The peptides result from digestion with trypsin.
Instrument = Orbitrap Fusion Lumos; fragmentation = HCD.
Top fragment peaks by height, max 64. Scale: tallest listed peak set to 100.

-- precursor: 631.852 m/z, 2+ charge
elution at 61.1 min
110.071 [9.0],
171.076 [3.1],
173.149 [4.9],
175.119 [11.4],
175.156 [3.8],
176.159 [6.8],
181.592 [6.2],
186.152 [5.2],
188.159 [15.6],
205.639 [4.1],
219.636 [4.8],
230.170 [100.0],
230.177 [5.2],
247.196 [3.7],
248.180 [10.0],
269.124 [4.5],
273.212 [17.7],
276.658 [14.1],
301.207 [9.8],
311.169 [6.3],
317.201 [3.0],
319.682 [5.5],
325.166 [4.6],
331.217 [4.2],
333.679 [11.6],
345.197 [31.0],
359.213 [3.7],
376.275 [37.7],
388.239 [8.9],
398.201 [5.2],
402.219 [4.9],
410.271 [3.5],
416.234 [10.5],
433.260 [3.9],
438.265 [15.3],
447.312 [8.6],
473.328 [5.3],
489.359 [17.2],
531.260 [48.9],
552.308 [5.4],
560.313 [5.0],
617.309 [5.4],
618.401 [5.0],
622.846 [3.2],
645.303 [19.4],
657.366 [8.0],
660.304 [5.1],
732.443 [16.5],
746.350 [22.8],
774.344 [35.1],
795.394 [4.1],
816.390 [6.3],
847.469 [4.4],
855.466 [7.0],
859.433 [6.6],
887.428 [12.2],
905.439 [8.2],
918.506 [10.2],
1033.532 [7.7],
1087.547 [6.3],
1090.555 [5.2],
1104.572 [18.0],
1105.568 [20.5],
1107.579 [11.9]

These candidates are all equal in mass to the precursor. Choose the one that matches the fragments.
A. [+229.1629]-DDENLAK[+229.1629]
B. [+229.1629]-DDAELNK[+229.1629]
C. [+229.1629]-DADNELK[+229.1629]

C, which is [+229.1629]-DADNELK[+229.1629].

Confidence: confident, 99%
Interpreted peaks: 230.170 tag ion, 531.260 b3, 376.275 y1, 774.344 b5, 345.197 b1, 746.350 a5, 645.303 b4, 489.359 y2, 732.443 y4, 887.428 b6, 416.234 b2, 918.506 y6, 388.239 a2, 859.433 a6, 617.309 a4, 618.401 y3, 847.469 y5, 622.846 prec-H2O++, 317.201 a1
Likely co-fragmented peptide: [+229.1629]-AHNNELEPTPGNTLR, charge 3, m/z 631.33; its peaks: 175.119 y1, 438.265 b2, 552.308 b3, 560.313 y5, 657.366 y6, 795.394 b5, 855.466 y8